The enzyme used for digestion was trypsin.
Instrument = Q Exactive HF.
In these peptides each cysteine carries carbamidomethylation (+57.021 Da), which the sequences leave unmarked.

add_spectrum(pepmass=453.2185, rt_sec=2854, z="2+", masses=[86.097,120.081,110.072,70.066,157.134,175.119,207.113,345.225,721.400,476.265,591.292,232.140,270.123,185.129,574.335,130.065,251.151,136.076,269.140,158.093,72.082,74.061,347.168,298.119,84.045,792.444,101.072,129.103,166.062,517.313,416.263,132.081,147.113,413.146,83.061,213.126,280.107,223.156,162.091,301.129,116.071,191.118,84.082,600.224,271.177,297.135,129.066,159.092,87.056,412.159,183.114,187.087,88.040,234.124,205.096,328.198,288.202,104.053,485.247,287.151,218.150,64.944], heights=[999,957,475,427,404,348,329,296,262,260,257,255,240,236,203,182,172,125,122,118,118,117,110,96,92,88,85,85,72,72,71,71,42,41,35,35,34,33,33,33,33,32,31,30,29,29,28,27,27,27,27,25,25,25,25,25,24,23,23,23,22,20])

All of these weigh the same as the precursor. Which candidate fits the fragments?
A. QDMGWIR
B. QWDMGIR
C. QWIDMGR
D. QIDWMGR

B = QWDMGIR. Compare the matched b and y ions: 2 for A, 5 for B, 3 for C and 2 for D.

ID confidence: confident
Ion assignments: 86.10 Imm-L/I, 175.12 y1, 345.23 y3, 476.27 y4, 591.29 y5, 158.09 y1-NH3, 298.12 b2-NH3, 84.05 Imm-Q-NH3, 101.07 a1, 413.15 b3-NH3, 600.22 b5-H2O, 271.18 y2-NH3, 297.14 b2-H2O, 159.09 Imm-W, 412.16 b3-H2O, 88.04 Imm-D, 328.20 y3-NH3, 288.20 y2, 104.05 Imm-M, 287.15 a2
Probably co-isolated: LAFGTAGLR, charge 2, m/z 453.26; its peaks: 185.13 b2, 416.26 y4, 517.31 y5, 574.34 y6, 721.40 y7